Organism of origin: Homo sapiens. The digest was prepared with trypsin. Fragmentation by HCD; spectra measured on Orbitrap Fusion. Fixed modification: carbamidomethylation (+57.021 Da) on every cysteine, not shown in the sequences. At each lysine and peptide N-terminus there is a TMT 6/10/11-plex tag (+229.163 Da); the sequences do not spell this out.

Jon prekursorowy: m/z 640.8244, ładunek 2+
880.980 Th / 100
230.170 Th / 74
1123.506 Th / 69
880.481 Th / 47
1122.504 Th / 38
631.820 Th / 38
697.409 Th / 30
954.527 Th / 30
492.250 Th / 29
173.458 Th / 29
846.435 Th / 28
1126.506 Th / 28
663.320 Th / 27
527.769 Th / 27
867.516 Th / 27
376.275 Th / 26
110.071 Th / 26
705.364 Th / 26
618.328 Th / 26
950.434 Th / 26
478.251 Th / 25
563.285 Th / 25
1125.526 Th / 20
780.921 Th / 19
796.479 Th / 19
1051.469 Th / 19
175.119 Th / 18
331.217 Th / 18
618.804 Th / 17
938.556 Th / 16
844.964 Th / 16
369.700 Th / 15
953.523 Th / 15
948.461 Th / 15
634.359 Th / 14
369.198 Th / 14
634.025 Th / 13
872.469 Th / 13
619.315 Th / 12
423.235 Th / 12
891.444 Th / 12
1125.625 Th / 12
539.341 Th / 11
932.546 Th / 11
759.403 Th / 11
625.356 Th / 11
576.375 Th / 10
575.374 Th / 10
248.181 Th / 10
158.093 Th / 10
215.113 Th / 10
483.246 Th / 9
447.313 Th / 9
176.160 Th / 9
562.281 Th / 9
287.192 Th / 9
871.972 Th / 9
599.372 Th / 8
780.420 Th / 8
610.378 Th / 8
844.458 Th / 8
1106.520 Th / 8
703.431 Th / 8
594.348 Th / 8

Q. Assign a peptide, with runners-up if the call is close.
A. TSAESWGTGR, probability 99%

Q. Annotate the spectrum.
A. 158.09 -> y1-NH3 | 175.12 -> y1 | 215.11 -> y2-NH3 | 230.17 -> intact tag | 331.22 -> b1 | 618.33 -> b4 | 631.82 -> p-H2O(2+) | 663.32 -> y6 | 705.36 -> b5 | 891.44 -> b6 | 948.46 -> b7 | 950.43 -> y9 | 1106.52 -> b9

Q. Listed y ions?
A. y1, y6 and y9.